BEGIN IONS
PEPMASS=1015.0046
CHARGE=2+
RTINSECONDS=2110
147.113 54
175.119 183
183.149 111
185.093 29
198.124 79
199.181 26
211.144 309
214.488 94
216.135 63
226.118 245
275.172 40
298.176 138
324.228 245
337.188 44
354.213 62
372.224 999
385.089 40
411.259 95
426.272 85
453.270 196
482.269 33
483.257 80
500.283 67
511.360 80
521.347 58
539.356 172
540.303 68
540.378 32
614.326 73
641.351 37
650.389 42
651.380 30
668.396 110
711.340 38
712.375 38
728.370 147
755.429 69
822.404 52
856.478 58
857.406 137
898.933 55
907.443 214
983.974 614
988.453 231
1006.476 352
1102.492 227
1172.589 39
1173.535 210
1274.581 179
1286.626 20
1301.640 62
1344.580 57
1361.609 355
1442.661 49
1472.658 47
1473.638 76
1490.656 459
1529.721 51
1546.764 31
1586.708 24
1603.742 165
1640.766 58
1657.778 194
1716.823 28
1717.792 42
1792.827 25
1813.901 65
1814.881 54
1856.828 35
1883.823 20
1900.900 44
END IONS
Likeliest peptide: KSPLIESTANMENNQPQK
Assignment confidence: confident
Modifications: none
Formula: C84H141N25O31S
Precursor mass error: +0.0 ppm
Intensity explained: 79%
Bonds covered: 17 of 17
Protein match: Protein phosphatase 1 regulatory subunit 12A (Ppp1r12a, Q9DBR7)
Residues: 298-315
Fragment assignments:
y3 372.224
y13 1490.656
y12 1361.609
internal PL 211.144
internal QP 226.118
internal PLI 324.228
y8 988.453
y9 1102.492
y16^2 907.443
y10 1173.535
internal PLIE 453.270
b15 1657.778
y11 1274.581
b5 539.356
y14 1603.742
y6 728.370
internal SPL 298.176
y7 857.406
internal PL-CO 183.149
b6 668.396
internal SPLI 411.259
b4 426.272
y4-NH3 483.257
a5 511.360
b2-H2O 198.124
y13-NH3 1473.638
y5 614.326
b7 755.429
internal PLIES 540.303
y4 500.283
b2 216.135
b12 1301.640
y3-H2O 354.213
b15-NH3 1640.766
b5-H2O 521.347
b8 856.478
y12-NH3 1344.580
y16-NH3^2 898.933
y1 147.113
b14 1529.721
y13-H2O 1472.658
y17 1900.900
b6-H2O 650.389
y2 275.172
b11 1172.589
y6-NH3 711.340
internal PLIEST 641.351
y4-H2O 482.269
internal SP 185.093
y15 1716.823
y14-NH3 1586.708

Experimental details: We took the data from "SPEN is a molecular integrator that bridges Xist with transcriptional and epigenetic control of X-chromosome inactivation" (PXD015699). Source species: Mus musculus. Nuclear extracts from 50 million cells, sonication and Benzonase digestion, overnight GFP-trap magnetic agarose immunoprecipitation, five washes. Sample details: material: nuclear extract; extract: GFP-trap immunoprecipitate. Digested with trypsin. Which instrument and fragmentation? Q Exactive HF-X and HCD.